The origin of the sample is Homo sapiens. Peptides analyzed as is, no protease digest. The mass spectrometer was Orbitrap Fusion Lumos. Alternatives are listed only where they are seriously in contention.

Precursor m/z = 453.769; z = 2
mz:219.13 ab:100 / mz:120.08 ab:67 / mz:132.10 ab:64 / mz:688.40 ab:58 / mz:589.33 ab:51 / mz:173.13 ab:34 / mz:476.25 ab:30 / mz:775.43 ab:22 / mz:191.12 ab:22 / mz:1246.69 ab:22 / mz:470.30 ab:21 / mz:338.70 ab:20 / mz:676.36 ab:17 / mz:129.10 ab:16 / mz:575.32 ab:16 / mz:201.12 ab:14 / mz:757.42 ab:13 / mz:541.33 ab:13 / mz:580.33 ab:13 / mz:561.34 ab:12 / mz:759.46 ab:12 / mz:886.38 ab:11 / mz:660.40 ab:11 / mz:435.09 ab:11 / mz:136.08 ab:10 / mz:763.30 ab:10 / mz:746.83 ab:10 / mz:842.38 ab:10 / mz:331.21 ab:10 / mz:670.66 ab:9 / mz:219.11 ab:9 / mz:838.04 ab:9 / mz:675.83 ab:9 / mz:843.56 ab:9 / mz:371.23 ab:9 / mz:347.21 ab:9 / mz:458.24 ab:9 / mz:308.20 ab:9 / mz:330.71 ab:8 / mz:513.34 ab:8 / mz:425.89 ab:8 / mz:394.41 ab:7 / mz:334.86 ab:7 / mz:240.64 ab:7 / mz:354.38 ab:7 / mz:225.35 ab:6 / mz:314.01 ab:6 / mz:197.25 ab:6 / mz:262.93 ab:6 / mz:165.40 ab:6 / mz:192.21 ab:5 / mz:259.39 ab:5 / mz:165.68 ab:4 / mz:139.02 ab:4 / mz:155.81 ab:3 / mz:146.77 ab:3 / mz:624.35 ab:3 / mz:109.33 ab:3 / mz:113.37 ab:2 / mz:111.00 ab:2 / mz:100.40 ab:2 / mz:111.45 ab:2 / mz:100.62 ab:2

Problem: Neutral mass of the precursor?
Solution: That works out to 905.523 Da: (m/z − 1.00728) × 2.

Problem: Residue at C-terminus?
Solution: That is leucine or isoleucine (L/I).

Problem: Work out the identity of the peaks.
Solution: 132.10 y1 +L, 219.13 y2 +S, 759.46 y7, 219.11 b2 +FA, 347.21 b3 +K, 476.25 b4 +E, 589.33 b5 +I, 688.40 b6 +V, 775.43 b7 +S, 201.12 y2-H2O, 371.23 y7-H2O++, 458.24 b4-H2O, 757.42 b7-H2O, 191.12 a2, 561.34 a5, 660.40 a6, 470.30 int(KEIV), 120.08 imm F

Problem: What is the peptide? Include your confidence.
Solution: FAKEIVSL
Match confidence: almost certain, 99%

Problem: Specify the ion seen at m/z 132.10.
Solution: At m/z 132.10: y1, corresponding to the last residue (L), charge 1+.

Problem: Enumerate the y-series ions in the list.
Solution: y1, y2 and y7.

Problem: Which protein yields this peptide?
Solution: Pre-mRNA cleavage complex 2 protein Pcf11 (PCF11, O94913), residues 50 to 57.

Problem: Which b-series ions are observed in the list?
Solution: b2, b3, b4, b5, b6 and b7.